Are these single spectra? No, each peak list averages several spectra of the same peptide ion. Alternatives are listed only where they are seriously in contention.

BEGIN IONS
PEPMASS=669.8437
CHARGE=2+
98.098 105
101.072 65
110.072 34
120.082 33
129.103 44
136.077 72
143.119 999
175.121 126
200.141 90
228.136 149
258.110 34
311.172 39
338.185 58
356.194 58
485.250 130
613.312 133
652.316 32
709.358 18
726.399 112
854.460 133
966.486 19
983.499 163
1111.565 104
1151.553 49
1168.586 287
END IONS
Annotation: 175.121 -> y1; 338.185 -> y2; 983.499 -> y7; 1111.565 -> y8; 1168.586 -> y9; 228.136 -> b2; 356.194 -> b3; 485.250 -> b4; 613.312 -> b5; 726.399 -> b6; 854.460 -> b7; 966.486 -> y7-NH3; 1151.553 -> y9-NH3; 709.358 -> b6-NH3; 143.119 -> a1; 200.141 -> a2; 258.110 -> internal QE; 101.072 -> imm. Q; 120.082 -> imm. F; 136.077 -> imm. Y
Candidate peptides:
1. (+57.02)-IGQEQLQFYR, 0.99
Modified residues: carbamidomethylation on the N-terminus | Intensity explained: 92% | Bond coverage: 9 of 9 | Residues whose order the peaks leave open: none

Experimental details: organism=Escherichia coli. The data were collected using HCD fragmentation.